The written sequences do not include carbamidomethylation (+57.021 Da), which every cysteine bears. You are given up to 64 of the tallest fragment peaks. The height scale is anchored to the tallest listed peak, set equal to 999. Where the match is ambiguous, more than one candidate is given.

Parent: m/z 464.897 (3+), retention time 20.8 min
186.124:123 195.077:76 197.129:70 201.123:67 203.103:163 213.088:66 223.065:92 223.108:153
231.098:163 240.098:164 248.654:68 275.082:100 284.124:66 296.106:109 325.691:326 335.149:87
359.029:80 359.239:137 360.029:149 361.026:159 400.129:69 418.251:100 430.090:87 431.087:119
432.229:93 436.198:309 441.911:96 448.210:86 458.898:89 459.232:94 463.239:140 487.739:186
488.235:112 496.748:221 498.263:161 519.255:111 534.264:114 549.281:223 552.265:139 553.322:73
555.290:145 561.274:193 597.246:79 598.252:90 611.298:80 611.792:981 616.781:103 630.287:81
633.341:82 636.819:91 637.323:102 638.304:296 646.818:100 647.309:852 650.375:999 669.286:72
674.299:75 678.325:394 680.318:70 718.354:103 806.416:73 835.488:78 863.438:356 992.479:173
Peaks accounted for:
186.124: int(GK)
203.103: int(TQ[+0.9840]-CO)
213.088: int(TQ[+0.9840]-H2O)
231.098: int(TQ[+0.9840])
335.149: y2
432.229: y7 2+
436.198: y3
458.898: precursor-H2O 3+
459.232: precursor-H2O 3+ M+1
487.739: y8-H2O 2+
488.235: y8-NH3 2+
496.748: y8 2+
549.281: y4
552.265: y9-H2O 2+
561.274: y9 2+
611.792: y10 2+
638.304: y11-H2O 2+
647.309: y11 2+
678.325: y5
806.416: y6
863.438: y7
992.479: y8
Best match: VATQ[+0.9840]EGKEITCR, 0.98
Formula: C56H97N17O22S; Matched intensity: 50%; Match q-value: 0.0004; Source protein: Gamma-glutamylcyclotransferase (GGCT, O75223); Location: 112-123; Taxon: Homo sapiens; Precursor neutral mass: 1391.669 Da; Residues whose order the peaks leave open: C11-R12

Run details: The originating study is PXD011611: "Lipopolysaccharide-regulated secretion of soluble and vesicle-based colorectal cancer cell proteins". The specimen is from Homo sapiens. Recorded for this sample: health: colorectal cancer. The proteins had been digested by trypsin. Acquisition: HCD on Q Exactive.